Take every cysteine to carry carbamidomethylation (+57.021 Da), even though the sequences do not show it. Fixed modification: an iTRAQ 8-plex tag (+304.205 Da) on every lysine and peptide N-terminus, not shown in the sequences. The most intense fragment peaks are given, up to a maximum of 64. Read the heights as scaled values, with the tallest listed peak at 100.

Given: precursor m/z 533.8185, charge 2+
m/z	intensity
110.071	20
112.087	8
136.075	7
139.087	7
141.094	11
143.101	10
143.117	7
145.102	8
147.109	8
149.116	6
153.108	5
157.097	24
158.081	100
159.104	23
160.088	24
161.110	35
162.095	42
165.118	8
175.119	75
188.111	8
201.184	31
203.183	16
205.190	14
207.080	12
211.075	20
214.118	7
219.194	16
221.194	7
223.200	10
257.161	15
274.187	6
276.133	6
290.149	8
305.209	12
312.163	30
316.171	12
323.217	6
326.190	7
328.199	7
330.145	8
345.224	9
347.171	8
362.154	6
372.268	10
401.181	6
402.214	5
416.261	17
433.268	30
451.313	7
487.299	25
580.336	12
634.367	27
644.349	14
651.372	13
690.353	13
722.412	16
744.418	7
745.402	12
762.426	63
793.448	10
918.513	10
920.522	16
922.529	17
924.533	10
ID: QFAAAVR
Chance of being right: 0.99
Close rivals: none
Calculated mass: 1065.6238 Da
Intensity explained: 27%
Bond coverage: 6 of 6
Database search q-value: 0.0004
Protein's organism: Phaeodactylum tricornutum
Observed mass: 1065.622 Da
Peak identities:
- 175.119: y1
- 433.268: b1
- 634.367: y6
- 487.299: y5
- 416.261: y4
- 722.412: b4
- 257.161: y2-NH3
- 651.372: b3
- 580.336: b2
- 793.448: b5
- 345.224: y3
- 112.087: Imm-R-NH3
- 290.149: FAA internal
- 214.118: AAA internal
- 328.199: y3-NH3
- 274.187: y2

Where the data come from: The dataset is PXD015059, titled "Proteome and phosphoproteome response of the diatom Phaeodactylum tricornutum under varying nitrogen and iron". Source organism: Phaeodactylum tricornutum. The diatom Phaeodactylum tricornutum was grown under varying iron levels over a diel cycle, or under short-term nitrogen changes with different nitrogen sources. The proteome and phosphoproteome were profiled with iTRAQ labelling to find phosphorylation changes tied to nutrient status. Sample details: material: cells. Protein cleavage by trypsin. Measured on LTQ Orbitrap Velos.